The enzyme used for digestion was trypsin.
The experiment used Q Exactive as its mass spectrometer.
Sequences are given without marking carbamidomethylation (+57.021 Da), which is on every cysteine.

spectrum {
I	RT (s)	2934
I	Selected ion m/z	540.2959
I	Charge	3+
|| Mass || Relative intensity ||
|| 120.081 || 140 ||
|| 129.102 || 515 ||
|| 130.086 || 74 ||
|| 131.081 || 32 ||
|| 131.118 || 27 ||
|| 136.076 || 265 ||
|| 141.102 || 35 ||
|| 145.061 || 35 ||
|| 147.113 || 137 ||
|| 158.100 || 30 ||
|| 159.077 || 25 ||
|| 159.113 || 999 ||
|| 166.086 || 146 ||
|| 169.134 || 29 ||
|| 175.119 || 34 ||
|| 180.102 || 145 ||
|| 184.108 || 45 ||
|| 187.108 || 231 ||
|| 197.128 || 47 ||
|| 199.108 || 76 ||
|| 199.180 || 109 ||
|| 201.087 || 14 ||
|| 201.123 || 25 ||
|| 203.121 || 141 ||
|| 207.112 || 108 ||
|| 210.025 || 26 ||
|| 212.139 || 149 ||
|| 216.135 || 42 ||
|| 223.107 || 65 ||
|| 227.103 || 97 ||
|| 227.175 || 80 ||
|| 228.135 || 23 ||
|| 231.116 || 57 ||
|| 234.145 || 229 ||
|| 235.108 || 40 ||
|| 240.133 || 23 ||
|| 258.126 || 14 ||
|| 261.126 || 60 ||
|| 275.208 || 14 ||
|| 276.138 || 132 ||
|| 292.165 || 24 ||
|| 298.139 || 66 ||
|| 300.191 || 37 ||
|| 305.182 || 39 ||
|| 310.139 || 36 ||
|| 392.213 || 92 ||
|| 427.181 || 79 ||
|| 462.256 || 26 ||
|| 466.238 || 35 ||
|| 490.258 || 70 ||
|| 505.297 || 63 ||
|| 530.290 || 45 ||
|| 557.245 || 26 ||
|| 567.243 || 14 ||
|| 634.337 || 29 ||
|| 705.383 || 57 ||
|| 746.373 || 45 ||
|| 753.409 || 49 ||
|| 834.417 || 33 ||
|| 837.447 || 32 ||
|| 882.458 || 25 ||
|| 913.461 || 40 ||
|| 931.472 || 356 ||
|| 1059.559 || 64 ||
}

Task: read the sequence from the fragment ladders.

Precursor neutral mass is 1617.866 Da (m/z 540.2959, charge state 3+).

y-ion series, C-terminus onward, starting at 19.018 (water plus a proton):
y1 147.113: +128.095 = K
y2 234.145: +87.032 = S
y3 305.182: +71.037 = A
y4 392.213: +87.031 = S
y5 505.297: +113.084 = L/I
y6 634.337: +129.040 = E
y7 705.383: +71.046 = A
y8 834.417: +129.034 = E
y9 931.472: +97.055 = P
y10 1059.559: +128.087 = K
From the last y ion to the intact peptide (MH+): 559.31 = a gap (residues unknown)

b series, N-terminal end first, starting from the mass of a proton (1.007):
b2 187.108: +186.101 = a gap (could be S + V, in either order)
b3 300.191: +113.083 = L/I

b 300.191 plus y 1059.559 differs from the neutral mass plus two protons by 260.13 = a gap (could be L/I + M(+15.99), or P + Y, in either order)

Putting the steps together: [186.101 Da]L[260.13 Da]KPEAELSASK. This is not a full sequence. Mass does not tell L from I, so L stands for either.

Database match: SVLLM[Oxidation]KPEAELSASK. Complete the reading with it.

186.101 Da is SV, whose residues add up to 186.100.
260.13 Da is LM[Oxidation], whose residues add up to 260.119.
Total: 1617.865 Da calculated, 1617.866 Da from the precursor.

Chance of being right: 99%
Peak identities: 159.11 [a(2)], 129.10 [y(1)-H2O], 931.47 [y(9)], 187.11 [b(2)], 234.15 [y(2)], 147.11 [y(1)], 276.14 [int. M[Oxidation]K], 199.18 [int. LL-CO], 227.10 [int. PE], 392.21 [y(4)], 227.18 [int. LL], 427.18 [int. PEAE], 199.11 [int. PE-CO], 130.09 [y(1)-NH3], 298.14 [int. PEA], 1059.56 [y(10)], 505.30 [y(5)], 261.13 [int. LM[Oxidation]], 705.38 [y(7)], 530.29 [y(10)^2], 216.14 [y(2)-H2O], 913.46 [y(9)-H2O], 305.18 [y(3)], 300.19 [b(3)], 466.24 [y(9)^2], 834.42 [y(8)], 131.08 [int. SA-CO], 634.34 [y(6)], 159.08 [int. SA], 201.12 [int. LS], 201.09 [int. EA]